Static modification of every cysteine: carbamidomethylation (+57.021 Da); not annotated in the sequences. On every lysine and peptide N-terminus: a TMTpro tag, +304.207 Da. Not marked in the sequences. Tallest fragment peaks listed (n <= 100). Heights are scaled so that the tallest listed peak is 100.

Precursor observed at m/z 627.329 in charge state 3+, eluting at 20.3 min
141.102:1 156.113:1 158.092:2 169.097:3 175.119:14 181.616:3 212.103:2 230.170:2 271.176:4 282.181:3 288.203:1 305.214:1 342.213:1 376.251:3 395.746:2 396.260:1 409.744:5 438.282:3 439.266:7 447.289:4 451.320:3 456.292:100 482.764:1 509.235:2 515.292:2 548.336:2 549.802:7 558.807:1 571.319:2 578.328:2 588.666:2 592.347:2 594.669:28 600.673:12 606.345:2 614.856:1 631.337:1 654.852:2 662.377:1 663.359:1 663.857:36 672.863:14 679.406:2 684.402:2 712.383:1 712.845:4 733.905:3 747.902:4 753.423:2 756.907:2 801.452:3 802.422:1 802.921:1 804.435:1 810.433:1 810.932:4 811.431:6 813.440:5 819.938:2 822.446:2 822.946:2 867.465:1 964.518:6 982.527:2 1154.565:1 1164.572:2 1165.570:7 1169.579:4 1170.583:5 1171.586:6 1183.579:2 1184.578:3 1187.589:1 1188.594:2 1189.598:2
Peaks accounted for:
y1 +R: 175.119
y2 +L: 288.203
y4 +PA: 456.292
y5 +D: 571.319
y6 +I: 684.402
b1 +A: 376.251
b2 +A: 447.289
b3 +T: 548.336
b4 +N: 662.377
b5^2+ +R: 409.744
b7^2+ +PN: 515.292
b10^2+ +S(+79.97)ID: 712.845
y1-NH3: 158.092
y2-NH3: 271.176
y3-NH3: 342.213
y4-H2O: 438.282
y4-NH3: 439.266
y7-H3PO4: 753.423
y8-H3PO4: 867.465
y9-H3PO4: 964.518
y9-H3PO4^2+: 482.764
b5-NH3: 801.452
b8-H3PO4^2+: 549.802
b9-H3PO4^2+: 606.345
b10-H3PO4^2+: 663.857
b11-H3PO4^2+: 712.383
b12-H3PO4^2+: 747.902
p-H3PO4^3+: 594.669
int PA-CO: 141.102
int PA: 169.097
int PN: 212.103
int PAL: 282.181
intact tag: 305.214
Plausible peptides:
1. AATNRPNS(+79.97)IDPALR, probability 99%
Elemental formula: C70[13C]7H132N23[15N]2O27P | Intensity explained: 68% | Bonds covered: 11 of 13 | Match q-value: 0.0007 | Organism: Homo sapiens | Neutral mass: 1878.965 Da | Stretches of unproven order: P6-N7, P11-A12

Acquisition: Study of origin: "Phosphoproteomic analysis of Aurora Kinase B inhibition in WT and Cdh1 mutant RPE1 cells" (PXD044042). The sample originates from Homo sapiens. Proteins were subjected to digestion with trypsin. Fragmentation was carried out by HCD, with Orbitrap Eclipse as the instrument.